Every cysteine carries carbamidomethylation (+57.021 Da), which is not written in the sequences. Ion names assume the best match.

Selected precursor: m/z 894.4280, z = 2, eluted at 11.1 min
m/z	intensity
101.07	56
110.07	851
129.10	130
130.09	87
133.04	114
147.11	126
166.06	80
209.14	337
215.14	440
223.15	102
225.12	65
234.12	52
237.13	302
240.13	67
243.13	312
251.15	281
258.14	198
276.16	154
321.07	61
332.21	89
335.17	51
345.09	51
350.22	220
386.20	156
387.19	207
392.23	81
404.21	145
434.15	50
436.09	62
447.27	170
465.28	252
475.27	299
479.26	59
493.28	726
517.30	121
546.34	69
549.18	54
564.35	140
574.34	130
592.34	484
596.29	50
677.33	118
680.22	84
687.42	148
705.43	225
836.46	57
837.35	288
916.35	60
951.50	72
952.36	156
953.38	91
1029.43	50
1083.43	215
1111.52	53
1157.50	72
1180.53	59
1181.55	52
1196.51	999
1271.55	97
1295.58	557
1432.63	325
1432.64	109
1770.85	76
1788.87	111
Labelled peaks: {"Imm-Q": 101.07, "Imm-H": 110.07, "y(1)-H2O": 129.10, "y(1)-NH3": 130.09, "Imm-C(cam)": 133.04, "y(1)": 147.11, "int HV-CO": 209.14, "a(2)": 215.14, "int IH-CO": 223.15, "b(2)-H2O": 225.12, "int HV": 237.13, "b(2)": 243.13, "int IH": 251.15, "y(2)-H2O": 258.14, "y(2)": 276.16, "int CC": 321.07, "int IHV": 350.22, "y(3)-H2O": 386.20, "y(3)-NH3": 387.19, "y(3)": 404.21, "int CCL": 434.15, "int DCC": 436.09, "a(4)": 465.28, "b(4)-H2O": 475.27, "b(4)": 493.28, "y(4)": 517.30, "int DCCL": 549.18, "a(5)": 564.35, "b(5)-H2O": 574.34, "b(5)": 592.34, "y(5)": 677.33, "b(6)-H2O": 687.42, "b(6)": 705.43, "b(7)": 836.46, "y(6)": 837.35, "b(8)": 951.50, "y(8)": 1083.43, "b(9)": 1111.52, "y(9)": 1196.51, "b(10)": 1271.55, "y(10)": 1295.58, "y(11)": 1432.63}
Peptide candidates:
1. EIIHVLMDCCLQEK [99%]
PTMs: only the fixed ones
Formula: C75H126N20O24S3
Theoretical neutral mass: 1786.8416 Da
Explained intensity: 85%
Bonds covered: 12 of 13
Observed mass: 1786.841 Da
Stretches of unproven order: E1-I2

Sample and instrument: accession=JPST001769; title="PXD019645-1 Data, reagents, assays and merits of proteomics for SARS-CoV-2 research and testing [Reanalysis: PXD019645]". Proteolytic enzyme: trypsin. Acquisition was done on Orbitrap Fusion Lumos.